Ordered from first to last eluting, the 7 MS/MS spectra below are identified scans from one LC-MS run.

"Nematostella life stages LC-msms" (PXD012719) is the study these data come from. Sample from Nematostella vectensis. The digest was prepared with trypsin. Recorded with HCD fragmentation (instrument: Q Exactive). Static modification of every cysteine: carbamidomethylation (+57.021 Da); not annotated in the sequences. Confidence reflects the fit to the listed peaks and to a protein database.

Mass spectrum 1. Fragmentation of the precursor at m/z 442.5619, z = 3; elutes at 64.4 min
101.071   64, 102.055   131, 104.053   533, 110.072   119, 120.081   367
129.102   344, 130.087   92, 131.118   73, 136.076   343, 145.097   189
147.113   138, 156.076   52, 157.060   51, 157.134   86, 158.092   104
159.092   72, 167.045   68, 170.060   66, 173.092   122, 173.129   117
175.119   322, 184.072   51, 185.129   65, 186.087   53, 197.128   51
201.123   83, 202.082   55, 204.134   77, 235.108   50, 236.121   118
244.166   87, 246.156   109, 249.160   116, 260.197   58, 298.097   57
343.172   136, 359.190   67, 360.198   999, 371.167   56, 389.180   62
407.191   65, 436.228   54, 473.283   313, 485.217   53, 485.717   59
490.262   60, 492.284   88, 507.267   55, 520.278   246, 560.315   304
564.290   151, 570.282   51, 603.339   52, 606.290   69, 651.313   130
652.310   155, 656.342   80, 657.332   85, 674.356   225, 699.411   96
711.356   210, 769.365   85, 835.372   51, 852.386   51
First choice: KYDLMNSINAR as its M+1 isotope
Chance of being right: 99%
Could also be: none close
Bond coverage: 8 of 10 | Precursor neutral mass: 1324.664 Da (M+1 peak)
Fragment assignments: y1 at 175.12, y2 at 246.16, y3 at 360.20, y4 at 473.28, y5 at 560.32, y6 at 674.36, b3 at 407.19, b4 at 520.28, b5 at 651.31, b7 at 852.39, y1-NH3 at 158.09, y3-NH3 at 343.17, y6-H2O at 656.34, y6-NH3 at 657.33, b3-H2O at 389.18, b7-NH3 at 835.37, a4 at 492.28, p-H2O^3+ at 436.23, internal SI-CO at 173.13, internal NS-H2O at 184.07, internal NA at 186.09, internal SI at 201.12, internal NS at 202.08, M immonium at 104.05, Y immonium at 136.08

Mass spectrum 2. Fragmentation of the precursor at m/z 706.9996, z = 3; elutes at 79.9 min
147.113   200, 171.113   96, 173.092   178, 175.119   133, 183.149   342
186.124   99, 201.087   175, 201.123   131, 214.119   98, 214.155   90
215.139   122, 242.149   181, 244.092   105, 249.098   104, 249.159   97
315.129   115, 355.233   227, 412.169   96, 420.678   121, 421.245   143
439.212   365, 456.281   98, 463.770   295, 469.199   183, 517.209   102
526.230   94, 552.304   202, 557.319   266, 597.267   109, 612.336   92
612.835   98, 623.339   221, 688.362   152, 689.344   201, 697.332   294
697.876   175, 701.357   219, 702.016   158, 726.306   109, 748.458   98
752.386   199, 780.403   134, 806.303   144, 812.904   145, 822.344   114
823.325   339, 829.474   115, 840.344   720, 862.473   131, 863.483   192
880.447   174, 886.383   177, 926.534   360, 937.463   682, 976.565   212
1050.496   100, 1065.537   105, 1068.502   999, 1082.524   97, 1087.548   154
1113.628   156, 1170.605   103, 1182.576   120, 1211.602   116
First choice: AENGPQENPIMGQEAIYEK as its M+1 isotope
Chance of being right: 99%
Could also be: none close
Bond coverage: 14 of 18 | Precursor neutral mass: 2117.977 Da (M+1 peak)
Fragment assignments: y1 at 147.11, y3 at 439.21, y4 at 552.30, y5 at 623.34, y6 at 752.39, y7 at 880.45, y8 at 937.46, y9 at 1068.50, b2 at 201.09, b3 at 315.13, b5 at 469.20, b6 at 597.27, b7 at 726.31, b8 at 840.34, b10 at 1050.50, b8-H2O at 822.34, b8-NH3 at 823.33, a2 at 173.09, internal EN at 244.09

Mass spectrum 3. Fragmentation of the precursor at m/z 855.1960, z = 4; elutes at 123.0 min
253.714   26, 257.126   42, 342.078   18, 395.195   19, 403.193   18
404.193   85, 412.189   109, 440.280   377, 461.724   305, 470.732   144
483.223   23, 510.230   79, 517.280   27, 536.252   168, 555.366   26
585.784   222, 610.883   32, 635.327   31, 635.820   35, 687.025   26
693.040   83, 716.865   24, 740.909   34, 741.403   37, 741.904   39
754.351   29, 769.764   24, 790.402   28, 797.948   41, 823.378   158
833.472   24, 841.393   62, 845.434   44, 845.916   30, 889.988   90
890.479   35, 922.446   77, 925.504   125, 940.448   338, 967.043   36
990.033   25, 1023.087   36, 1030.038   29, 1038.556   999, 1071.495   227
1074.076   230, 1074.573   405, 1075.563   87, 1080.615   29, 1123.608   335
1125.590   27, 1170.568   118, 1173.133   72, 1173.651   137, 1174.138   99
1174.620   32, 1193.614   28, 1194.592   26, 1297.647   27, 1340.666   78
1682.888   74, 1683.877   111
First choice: HIDGSPFSVMVVAPEANAIGRPCGVGLEIPGLR as its M+2 isotope
Chance of being right: 90%
Could also be: none close
Bond coverage: 13 of 32 | Precursor neutral mass: 3416.755 Da (M+2 peak)
Fragment assignments: y5 at 555.37, y14^2+ at 740.91, y17^2+ at 889.99, y18^2+ at 925.50, y19^2+ at 990.03, y20^2+ at 1038.56, y21^2+ at 1074.08, y22^2+ at 1123.61, y23^2+ at 1173.13, b5 at 510.23, b7 at 754.35, b8 at 841.39, b9 at 940.45, b9^2+ at 470.73, b10 at 1071.50, b10^2+ at 536.25, b11 at 1170.57, b11^2+ at 585.78, b12^2+ at 635.33, b13 at 1340.67, y20-NH3^2+ at 1030.04, b8-H2O at 823.38, b8-H2O^2+ at 412.19, b9-H2O at 922.45, b9-H2O^2+ at 461.72, b23-H2O^2+ at 1194.59, internal ANA at 257.13, internal PEANA at 483.22, y21^2+ 13C at 1074.57

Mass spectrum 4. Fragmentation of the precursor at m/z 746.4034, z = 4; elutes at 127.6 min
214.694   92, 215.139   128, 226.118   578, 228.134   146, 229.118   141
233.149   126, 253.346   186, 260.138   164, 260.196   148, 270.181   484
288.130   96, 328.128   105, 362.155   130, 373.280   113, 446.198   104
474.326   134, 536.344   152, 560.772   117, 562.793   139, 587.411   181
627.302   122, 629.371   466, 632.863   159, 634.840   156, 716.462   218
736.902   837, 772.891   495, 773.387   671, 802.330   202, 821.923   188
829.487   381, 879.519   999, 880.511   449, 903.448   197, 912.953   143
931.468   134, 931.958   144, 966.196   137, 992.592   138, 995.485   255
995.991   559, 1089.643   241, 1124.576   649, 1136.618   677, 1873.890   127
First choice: TWEEKDLRPIFEPYGQIYELTILK as its M+1 isotope
Chance of being right: 90%
Could also be: none close
Bond coverage: 11 of 23 | Precursor neutral mass: 2981.584 Da (M+1 peak)
Fragment assignments: y2 at 260.20, y3 at 373.28, y4 at 474.33, y5 at 587.41, y6 at 716.46, y7 at 879.52, y8 at 992.59, b2 at 288.13, b10^2+ at 634.84, b12^2+ at 772.89, b15^2+ at 931.47, b16^2+ at 995.49, b18-H2O^2+ at 1124.58, a2 at 260.14, b12^2+ 13C at 773.39, b16^2+ 13C at 995.99

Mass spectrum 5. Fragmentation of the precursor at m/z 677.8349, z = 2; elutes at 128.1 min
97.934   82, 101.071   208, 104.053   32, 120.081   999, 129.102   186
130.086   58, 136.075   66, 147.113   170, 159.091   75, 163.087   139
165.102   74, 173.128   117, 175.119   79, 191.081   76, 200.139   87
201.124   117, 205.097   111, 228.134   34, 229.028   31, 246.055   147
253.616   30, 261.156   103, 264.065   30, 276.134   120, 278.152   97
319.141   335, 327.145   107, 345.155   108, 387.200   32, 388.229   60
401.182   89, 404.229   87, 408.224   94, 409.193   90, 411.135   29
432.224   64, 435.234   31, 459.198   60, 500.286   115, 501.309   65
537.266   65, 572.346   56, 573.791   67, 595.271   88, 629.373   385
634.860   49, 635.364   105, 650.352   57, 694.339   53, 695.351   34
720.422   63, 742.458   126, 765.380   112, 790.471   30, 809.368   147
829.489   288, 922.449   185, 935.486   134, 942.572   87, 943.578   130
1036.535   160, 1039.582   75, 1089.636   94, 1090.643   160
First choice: FGNLIDVWMMK as its M+1 isotope
Chance of being right: 90%
Could also be: none close
Bond coverage: 9 of 10 | Precursor neutral mass: 1353.655 Da (M+1 peak)
Fragment assignments: y1 at 147.11, y2 at 278.15, y3 at 409.19, y4 at 595.27, y5 at 694.34, y6 at 809.37, y7 at 922.45, b2 at 205.10, b3 at 319.14, b4 at 432.22, y1-H2O at 129.10, y1-NH3 at 130.09, a4 at 404.23, internal DVW at 401.18, M immonium at 104.05, F immonium at 120.08, W immonium at 159.09

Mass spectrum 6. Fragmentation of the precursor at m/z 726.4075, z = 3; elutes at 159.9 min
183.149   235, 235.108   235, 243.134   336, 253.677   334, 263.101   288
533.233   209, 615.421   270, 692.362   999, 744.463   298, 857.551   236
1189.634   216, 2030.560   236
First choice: DFNVGIPLTYAQLELLTLR as its M+1 isotope
Chance of being right: 90%
Could also be: none close
Bond coverage: 5 of 18 | Precursor neutral mass: 2176.201 Da (M+1 peak)
Fragment assignments: y5 at 615.42, y6 at 744.46, y7 at 857.55, b2 at 263.10, b5 at 533.23, a2 at 235.11

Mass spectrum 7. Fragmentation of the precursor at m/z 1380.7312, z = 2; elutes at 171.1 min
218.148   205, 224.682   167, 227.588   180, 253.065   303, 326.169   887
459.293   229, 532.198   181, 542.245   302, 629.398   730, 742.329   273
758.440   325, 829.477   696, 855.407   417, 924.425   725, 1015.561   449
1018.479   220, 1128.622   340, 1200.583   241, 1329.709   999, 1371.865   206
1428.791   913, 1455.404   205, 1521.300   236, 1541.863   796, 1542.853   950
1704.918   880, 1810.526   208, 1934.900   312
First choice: SLPLDSEEALYLVNSLWAEGLLQAK as its M+1 isotope
Chance of being right: 90%
Could also be: none close
Bond coverage: 11 of 24 | Precursor neutral mass: 2759.448 Da (M+1 peak)
Fragment assignments: y2 at 218.15, y4 at 459.29, y6 at 629.40, y7 at 758.44, y8 at 829.48, y9 at 1015.56, y10 at 1128.62, y12 at 1329.71, y13 at 1428.79, y14 at 1541.86, y15 at 1704.92, b9-H2O at 924.43, b11-H2O at 1200.58, internal PLD at 326.17, internal PLDSE at 542.25